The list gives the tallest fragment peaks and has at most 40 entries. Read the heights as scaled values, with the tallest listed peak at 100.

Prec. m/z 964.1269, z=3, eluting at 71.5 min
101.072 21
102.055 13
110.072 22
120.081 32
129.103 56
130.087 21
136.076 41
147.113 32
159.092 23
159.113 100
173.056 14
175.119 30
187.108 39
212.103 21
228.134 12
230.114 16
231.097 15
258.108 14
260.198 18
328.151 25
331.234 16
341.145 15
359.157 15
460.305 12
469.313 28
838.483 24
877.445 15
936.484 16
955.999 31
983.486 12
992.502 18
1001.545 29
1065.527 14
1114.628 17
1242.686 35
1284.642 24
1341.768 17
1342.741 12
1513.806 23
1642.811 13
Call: SVGDESWEQTQEGDVGALYHEQLALK via the M+1 peak - 0.90
Modifications: none
Monoisotopic mass: 2888.3464 Da
Protein: Small subunit processome component 20 homolog (UTP20, O75691)
Fragment ions:
imm Q	101.072
imm E	102.055
imm H	110.072
y1-H2O	129.103
y1-NH3	130.087
imm Y	136.076
y1	147.113
imm W	159.092
a2	159.113
internal GD	173.056
b2	187.108
internal QT-H2O	212.103
internal VGA	228.134
internal QT	230.114
internal EQ	258.108
y2	260.198
y3	331.234
b4-H2O	341.145
b4	359.157
y7	838.483
y16-NH3^2	877.445
y17^2	936.484
y8	1001.545
y9	1114.628
y11	1242.686
y12	1341.768
y14	1513.806

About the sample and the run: The sample material stems from Homo sapiens. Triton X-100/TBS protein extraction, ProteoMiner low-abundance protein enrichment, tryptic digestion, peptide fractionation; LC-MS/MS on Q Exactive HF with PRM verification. The sample: material: liver tissue; method: LC-MS/MS, Q Exactive HF. enzyme=trypsin. The fragmentation method was HCD.